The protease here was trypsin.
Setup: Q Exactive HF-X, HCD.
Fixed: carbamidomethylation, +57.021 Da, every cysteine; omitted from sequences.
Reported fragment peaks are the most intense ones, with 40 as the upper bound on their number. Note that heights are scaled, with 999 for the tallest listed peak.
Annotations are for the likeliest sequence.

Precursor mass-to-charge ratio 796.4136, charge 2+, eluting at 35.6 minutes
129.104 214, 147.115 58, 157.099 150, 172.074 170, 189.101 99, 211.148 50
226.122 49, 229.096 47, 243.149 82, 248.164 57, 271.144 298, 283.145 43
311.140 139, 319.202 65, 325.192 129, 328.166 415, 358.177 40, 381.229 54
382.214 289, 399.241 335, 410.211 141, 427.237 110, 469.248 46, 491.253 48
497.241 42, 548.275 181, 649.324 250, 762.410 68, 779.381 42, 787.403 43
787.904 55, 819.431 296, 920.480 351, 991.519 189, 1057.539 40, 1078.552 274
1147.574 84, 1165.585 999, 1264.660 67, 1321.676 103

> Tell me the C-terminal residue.
K, lysine.

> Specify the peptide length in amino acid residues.
18 amino acid residues.

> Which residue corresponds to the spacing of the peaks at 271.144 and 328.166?
With a residue mass of 57.021, glycine (G) matches the gap of 57.022.

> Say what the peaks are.
129.104 [a2]; 147.115 [y1]; 157.099 [b2]; 172.074 [int NG]; 243.149 [a3]; 248.164 [y2]; 271.144 [b3]; 311.140 [b4-NH3]; 319.202 [y3]; 328.166 [b4]; 358.177 [int NGVS]; 399.241 [a5]; 410.211 [b5-NH3]; 427.237 [b5]; 491.253 [y5]; 497.241 [b6-NH3]; 548.275 [y6]; 649.324 [y7]; 762.410 [y8]; 787.403 [p-H2O^2]; 787.904 [p-NH3^2]; 819.431 [y9]; 920.480 [y10]; 991.519 [y11]; 1078.552 [y12]; 1147.574 [y13-H2O]; 1165.585 [y13]; 1264.660 [y14]; 1321.676 [y15]

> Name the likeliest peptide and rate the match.
GVNGVSSATGLTGGDATK
Assignment confidence: high

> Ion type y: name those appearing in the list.
y1, y2, y3, y5, y6, y7, y8, y9, y10, y11, y12, y13, y14 and y15.